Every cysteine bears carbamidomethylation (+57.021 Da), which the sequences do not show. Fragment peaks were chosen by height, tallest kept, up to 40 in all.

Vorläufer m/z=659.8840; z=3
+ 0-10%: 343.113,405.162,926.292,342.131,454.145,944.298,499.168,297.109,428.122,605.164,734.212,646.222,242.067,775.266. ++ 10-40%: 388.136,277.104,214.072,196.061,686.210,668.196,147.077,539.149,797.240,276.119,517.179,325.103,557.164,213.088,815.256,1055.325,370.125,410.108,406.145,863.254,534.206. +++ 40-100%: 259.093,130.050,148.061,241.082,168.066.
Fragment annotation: b(2)-H2O = 241.082, b(2) = 259.093, b(3)-H2O = 370.125, b(3) = 388.136, b(4)-H2O = 499.168, b(4) = 517.179, b(5) = 646.222, b(6) = 775.266
ID: EEEEEEEDDEET[Phospho]EEK
P(correct): 55%
Next best: none found
Neutral mass: 1976.630 Da

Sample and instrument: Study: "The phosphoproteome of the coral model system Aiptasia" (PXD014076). The sample originates from Exaiptasia diaphana. Experimental condition: material: whole anemones; extract: TiO2 phosphopeptide enrichment after high pH fractionation. Protease: trypsin. Processing: isotope clusters collapsed and converted to charge 1; other peaks left as measured.